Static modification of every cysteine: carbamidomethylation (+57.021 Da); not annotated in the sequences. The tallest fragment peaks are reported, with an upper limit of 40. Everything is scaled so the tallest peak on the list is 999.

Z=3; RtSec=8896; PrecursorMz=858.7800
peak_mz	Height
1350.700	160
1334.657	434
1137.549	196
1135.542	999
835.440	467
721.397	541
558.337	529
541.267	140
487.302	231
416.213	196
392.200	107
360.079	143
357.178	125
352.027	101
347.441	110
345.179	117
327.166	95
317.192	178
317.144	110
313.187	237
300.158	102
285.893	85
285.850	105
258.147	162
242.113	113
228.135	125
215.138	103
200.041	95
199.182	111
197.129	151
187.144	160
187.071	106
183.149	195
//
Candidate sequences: {"AVSSAIAQLLGEVAQGNENYAGIAAR as its M+1 isotope": 0.75, "AVSSAIAQ(deam)LLGEVAQGNENYAGIAAR": 0.15}
A deamidated peptide is hard to tell from a heavier isotope of the unmodified one.
Organism: Homo sapiens
Peak identities (top candidate):
317.192	y3
487.302	y5
558.337	y6
721.397	y7
835.440	y8
1135.542	y11
1334.657	y13
258.147	b3
345.179	b4
416.213	b5
327.166	b4-H2O
187.071	internal GE
300.158	internal LGE
313.187	internal IAQ
357.178	internal GEVA

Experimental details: The sample was obtained from Homo sapiens. Conditions of this sample: material: lymph node metastasis tissue; clinical group: metastatic melanoma; extract: tryptic peptides, SCX fractionated; method: nano-LC C18, Q Exactive top10 DDA; fraction: SCX fraction 500 mM KCl. The sample was digested using trypsin. Fragmentation by HCD.